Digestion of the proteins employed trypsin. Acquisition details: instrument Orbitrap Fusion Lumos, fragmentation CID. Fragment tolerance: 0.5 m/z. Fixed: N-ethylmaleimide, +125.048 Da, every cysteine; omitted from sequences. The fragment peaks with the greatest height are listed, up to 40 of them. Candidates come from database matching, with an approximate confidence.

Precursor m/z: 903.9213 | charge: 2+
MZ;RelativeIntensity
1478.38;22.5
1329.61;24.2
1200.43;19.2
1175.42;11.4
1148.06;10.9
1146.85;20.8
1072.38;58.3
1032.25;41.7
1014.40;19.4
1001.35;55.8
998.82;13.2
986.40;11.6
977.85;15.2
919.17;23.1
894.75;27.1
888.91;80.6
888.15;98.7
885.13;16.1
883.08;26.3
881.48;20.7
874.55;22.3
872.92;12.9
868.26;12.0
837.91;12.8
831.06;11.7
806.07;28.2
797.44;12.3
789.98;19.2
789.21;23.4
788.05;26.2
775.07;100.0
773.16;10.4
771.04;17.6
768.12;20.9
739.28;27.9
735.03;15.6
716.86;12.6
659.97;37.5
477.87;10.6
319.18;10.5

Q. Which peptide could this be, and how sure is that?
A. GFGTDEQAIIDCLGSR (0.99)

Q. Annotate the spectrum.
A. y3 = 319.18, b5 = 477.87, y5 = 659.97, b7 = 735.03, y13++ = 773.16, y6 = 775.07, b8-H2O = 788.05, b8 = 806.07, y7 = 888.15, precursor-H2O++ = 894.75, b9 = 919.17, y8 = 1001.35, b10-H2O = 1014.40, b10 = 1032.25, y9 = 1072.38, y10 = 1200.43, y11 = 1329.61

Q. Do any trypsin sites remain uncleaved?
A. No, none.